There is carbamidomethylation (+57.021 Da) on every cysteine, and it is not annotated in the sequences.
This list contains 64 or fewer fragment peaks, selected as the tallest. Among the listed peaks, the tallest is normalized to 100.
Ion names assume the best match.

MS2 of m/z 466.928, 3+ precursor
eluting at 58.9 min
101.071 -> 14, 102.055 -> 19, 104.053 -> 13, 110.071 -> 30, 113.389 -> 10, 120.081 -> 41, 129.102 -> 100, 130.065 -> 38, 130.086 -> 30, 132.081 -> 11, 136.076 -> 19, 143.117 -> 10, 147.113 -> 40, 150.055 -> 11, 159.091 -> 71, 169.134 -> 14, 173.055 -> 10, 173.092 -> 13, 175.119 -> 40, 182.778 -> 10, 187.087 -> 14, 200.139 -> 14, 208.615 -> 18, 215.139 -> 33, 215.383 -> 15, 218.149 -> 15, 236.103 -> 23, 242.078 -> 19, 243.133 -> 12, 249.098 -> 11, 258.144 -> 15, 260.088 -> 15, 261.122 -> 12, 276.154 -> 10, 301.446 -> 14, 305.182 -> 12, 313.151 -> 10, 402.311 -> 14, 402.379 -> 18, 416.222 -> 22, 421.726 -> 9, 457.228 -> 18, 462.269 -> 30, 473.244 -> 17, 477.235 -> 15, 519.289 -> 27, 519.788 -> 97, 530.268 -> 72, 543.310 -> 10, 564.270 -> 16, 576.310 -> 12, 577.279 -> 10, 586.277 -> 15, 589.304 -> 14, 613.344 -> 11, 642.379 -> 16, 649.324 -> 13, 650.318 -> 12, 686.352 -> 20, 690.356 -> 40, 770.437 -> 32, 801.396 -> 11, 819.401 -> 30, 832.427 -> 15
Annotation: 175.119 y1; 208.615 y4^2; 416.222 y4; 473.244 y5; 530.268 y6; 543.310 b5; 642.379 b6; 686.352 y8; 770.437 b8
Peptide: KLVDSVAGVGGPGSR
Chance of being right: 99%
Mods: none | Formula: C59H103N19O20 | Theoretical neutral mass: 1397.7627 Da | Intensity explained: 17% | Bonds covered: 8 of 14 | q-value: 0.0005

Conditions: Sampled organism(s): Sus scrofa domesticus. Proteolysis was carried out with trypsin. Measured on Q Exactive HF (HCD).